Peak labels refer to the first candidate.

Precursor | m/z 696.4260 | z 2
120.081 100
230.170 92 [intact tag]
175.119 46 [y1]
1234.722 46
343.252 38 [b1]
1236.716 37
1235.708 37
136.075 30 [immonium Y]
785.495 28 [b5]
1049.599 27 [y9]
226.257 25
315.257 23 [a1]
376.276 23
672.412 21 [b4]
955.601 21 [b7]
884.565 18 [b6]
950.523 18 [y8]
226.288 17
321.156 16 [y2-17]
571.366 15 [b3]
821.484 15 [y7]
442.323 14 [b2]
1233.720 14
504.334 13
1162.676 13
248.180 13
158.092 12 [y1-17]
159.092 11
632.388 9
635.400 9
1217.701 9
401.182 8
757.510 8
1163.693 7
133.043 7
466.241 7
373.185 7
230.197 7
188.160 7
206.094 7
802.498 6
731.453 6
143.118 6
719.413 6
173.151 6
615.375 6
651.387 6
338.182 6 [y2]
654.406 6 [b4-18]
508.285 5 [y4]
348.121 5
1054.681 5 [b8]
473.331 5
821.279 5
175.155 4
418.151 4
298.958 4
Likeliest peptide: [+229.1629]-LVETLVAVYR (confidence 0.99)
Modified residues: a TMT 6/10/11-plex tag on the N-terminus
Monoisotopic mass: 1390.8387 Da
Precursor error: -0.9 ppm
Backbone bonds with an ion: 9 of 9
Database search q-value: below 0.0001
Protein: Alsin (ALS2, Q96Q42)
Taxon: Homo sapiens
Residues whose order the peaks leave open: none

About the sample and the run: Species of origin: Homo sapiens. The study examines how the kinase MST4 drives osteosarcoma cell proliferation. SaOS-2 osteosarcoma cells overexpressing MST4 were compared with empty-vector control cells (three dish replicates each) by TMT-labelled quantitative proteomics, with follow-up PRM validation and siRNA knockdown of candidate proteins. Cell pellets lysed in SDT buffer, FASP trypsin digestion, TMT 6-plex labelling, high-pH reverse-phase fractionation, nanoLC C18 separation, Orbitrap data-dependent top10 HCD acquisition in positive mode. Conditions of this sample: strain: SaOS-2; material: osteosarcoma cells; tmt mix: MST4 overexpression and empty vector control, three replicates each. Proteins were subjected to digestion with trypsin. Which instrument and fragmentation? Orbitrap Fusion and HCD.